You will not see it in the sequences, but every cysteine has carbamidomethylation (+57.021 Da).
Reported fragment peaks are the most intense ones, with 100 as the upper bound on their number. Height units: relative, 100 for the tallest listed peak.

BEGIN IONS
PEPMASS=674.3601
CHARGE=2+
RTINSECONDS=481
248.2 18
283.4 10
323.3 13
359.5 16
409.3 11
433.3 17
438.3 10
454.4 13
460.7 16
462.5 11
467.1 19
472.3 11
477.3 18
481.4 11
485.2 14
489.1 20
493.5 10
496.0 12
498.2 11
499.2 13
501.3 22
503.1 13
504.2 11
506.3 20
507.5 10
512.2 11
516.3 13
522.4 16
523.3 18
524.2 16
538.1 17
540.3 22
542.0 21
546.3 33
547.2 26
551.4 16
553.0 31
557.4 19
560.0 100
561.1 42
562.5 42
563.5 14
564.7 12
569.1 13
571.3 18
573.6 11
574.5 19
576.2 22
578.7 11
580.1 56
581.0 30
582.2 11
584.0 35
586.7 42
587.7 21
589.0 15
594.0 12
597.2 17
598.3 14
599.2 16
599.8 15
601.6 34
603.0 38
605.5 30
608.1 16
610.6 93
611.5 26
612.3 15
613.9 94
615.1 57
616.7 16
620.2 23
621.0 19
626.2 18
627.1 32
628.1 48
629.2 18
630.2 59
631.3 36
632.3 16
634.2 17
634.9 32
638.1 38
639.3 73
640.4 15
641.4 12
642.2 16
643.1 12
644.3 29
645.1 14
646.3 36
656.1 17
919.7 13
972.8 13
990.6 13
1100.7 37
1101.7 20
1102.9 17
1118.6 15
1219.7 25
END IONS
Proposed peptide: KTEAANKVEETK
Confidence: very strong, 98%
Modified residues: none
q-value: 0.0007
Source protein: Protein ZEO1 (ZEO1, Q08245)
Protein positions: 70-81
Species: Saccharomyces cerevisiae
Precursor neutral mass: 1346.706 Da
Annotation: 248.2: y2, 501.3: b5, 506.3: y4, 560.0: y10 2+, 601.6: b11 2+ or y11-H2O 2+, 605.5: y5, 610.6: y11 2+, 1100.7: b10, 1101.7: b10 13C, 1118.6: y10, 1219.7: y11

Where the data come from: Origin (species): Saccharomyces cerevisiae. Experimental condition: material: cells; medium: synthetic complete medium (SILAC light/heavy); time: early logarithmic phase. Proteolysis was carried out with trypsin. Instrument: LTQ Orbitrap Velos (fragmentation by CID). Low-resolution MS/MS; allow 0.5 m/z on fragment masses.